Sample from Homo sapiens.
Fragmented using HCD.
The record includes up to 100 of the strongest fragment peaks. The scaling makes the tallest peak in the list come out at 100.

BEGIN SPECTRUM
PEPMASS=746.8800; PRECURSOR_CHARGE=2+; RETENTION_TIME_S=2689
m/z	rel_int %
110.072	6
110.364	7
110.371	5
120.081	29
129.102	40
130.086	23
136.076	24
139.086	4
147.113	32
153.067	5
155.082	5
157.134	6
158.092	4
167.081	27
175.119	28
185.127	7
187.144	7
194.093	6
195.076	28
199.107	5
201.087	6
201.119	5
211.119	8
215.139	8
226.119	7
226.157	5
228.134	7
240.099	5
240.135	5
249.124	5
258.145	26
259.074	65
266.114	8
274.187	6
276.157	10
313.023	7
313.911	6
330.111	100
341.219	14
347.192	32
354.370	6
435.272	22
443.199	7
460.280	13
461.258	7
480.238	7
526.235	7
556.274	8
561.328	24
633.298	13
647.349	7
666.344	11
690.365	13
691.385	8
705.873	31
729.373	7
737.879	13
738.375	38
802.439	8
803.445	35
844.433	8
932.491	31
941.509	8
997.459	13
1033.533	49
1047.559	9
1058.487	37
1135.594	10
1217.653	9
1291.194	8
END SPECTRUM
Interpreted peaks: 129.102 = y1-H2O, 130.086 = y1-NH3, 147.113 = y1, 157.134 = int. AL-CO, 185.127 = int. AL, 187.144 = int. LT-CO, 201.087 = int. AE, 215.139 = int. LT, 258.145 = y2-H2O, 259.074 = b2-NH3, 276.157 = y2, 330.111 = b3-NH3, 347.192 = y3, 443.199 = b4-NH3, 460.280 = y4, 561.328 = y5, 690.365 = y6, 737.879 = parent-H2O²⁺, 738.375 = parent-NH3²⁺, 803.445 = y7, 932.491 = y8, 1033.533 = y9, 1217.653 = y11
Candidate sequences:
#1 QM[Oxidation]ALTELETLAEK, 99%
Molecular formula: C63H109N15O24S
Monoisotopic mass: 1491.7491 Da
Error: -2.4 ppm
Protein: Rho guanine nucleotide exchange factor 10 (ARHGEF10, O15013)
Location: 592-604
Taxon: Homo sapiens
Precursor neutral mass: 1491.745 Da
Order taken from the database: Q1-M2, A3-L4